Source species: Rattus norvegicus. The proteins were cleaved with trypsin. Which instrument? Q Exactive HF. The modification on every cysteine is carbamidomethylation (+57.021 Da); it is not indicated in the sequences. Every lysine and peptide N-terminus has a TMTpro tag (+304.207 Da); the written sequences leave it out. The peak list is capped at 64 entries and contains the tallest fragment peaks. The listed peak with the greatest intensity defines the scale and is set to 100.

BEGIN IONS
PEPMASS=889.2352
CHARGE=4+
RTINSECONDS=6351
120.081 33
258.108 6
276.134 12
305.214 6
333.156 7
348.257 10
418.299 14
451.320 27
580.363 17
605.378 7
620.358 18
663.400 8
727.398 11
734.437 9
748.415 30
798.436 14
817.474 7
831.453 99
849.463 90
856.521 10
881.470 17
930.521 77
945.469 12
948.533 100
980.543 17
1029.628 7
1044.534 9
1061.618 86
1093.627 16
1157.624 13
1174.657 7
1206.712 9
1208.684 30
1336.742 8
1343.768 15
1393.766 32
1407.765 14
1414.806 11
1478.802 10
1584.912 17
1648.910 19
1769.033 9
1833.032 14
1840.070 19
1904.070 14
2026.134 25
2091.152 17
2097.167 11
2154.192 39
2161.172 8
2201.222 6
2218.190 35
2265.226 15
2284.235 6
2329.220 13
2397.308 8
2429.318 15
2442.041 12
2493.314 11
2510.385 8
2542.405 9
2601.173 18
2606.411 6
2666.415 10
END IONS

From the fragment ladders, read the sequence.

Precursor (4+) at m/z 889.2352: neutral mass 3552.912 Da.

y ladder from the C-terminus, baseline water + proton = 19.018:
y1 451.320: +432.302 = K(+304.21)
y2 580.363: +129.043 = E
y3 727.398: +147.035 = M(+15.99)
y4 798.436: +71.038 = A
y5 945.469: +147.033 = M(+15.99)
y6 1044.534: +99.065 = V
y7 1157.624: +113.090 = L/I
y9 1407.765: +250.141 = a gap that fits H + L/I (order open)
y10 1478.802: +71.037 = A
y12 1648.910: +170.108 = a gap that fits A + V, or G + L/I (order open)
y14 1833.032: +184.122 = a gap that fits A + L/I (order open)
y15 1904.070: +71.038 = A
y? 2161.172: +257.102 = a gap that fits A + W, or C(+57.02) + P, or E + Q (order open)
y? 2218.190: +57.018 = G
y? 2493.314: +275.124 = a gap that fits F + Q (order open)
y? 2606.411: +113.097 = L/I
Last y -> MH+ (whole peptide): 947.51 = a gap, not read here

The b ions, taken from the N-terminus, build up from a proton (1.007):
b1 418.299: +417.292 = L/I with the terminal +304.21
b3 620.358: +202.059 = a gap that fits A + M, or D + S (order open)
b4 748.415: +128.057 = Q
b5 849.463: +101.048 = T
b6 948.533: +99.070 = V
b7 1061.618: +113.085 = L/I
b8 1208.684: +147.066 = F
b9 1336.742: +128.058 = Q
b10 1393.766: +57.024 = G
b? 2284.235: +890.469 = a gap, not read here
b? 2397.308: +113.073 = L/I
b? 2510.385: +113.077 = L/I

The complement of y 1407.765 lies 137.07 from b 2284.235: H

Sequence with mass gaps: L<gap 202.059>QTVLFQG<gap 257.102>A<gap 184.122><gap 170.108>AHLLVM[+15.9949]AM[+15.9949]EK. L stands for leucine or isoleucine, which have the same mass.

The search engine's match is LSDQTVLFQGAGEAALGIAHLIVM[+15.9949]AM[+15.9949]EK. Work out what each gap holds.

Gap 202.059 -> SD (202.059)
Gap 257.102 -> AGE (257.101)
Gap 184.122 -> AL (184.121)
Gap 170.108 -> GI (170.106)
Its calculated mass is 3552.918 Da, and the precursor gives 3552.912.

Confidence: 99%
Matched peaks: y1 (451.32), y2 (580.36), y3 (727.40), y4 (798.44), y5 (945.47), y6 (1044.53), y7 (1157.62), y9 (1407.77), y10 (1478.80), y12 (1648.91), y14 (1833.03), y15 (1904.07), y18 (2161.17), y19 (2218.19), y21 (2493.31), y22 (2606.41), b1 (418.30), b3 (620.36), b4 (748.42), b5 (849.46), b6 (948.53), b7 (1061.62), b8 (1208.68), b9 (1336.74), b10 (1393.77), b20 (2284.24), b21 (2397.31), b22 (2510.39), y3-CH4SO (663.40), y4-CH4SO (734.44), y5-CH4SO (881.47), y6-CH4SO (980.54), y7-CH4SO (1093.63), y8-CH4SO (1206.71), y9-CH4SO (1343.77), y10-CH4SO (1414.81), y12-CH4SO (1584.91), y14-CH4SO (1769.03), y15-CH4SO (1840.07), y17-CH4SO (2026.13), y18-CH4SO (2097.17), y19-CH4SO (2154.19), y20-NH3 (2329.22), y21-CH4SO (2429.32), y22-CH4SO (2542.41), b5-H2O (831.45), b6-H2O (930.52), internal AGE (258.11), internal FQ (276.13), internal FQG (333.16), immonium F (120.08), cleaved tag (305.21)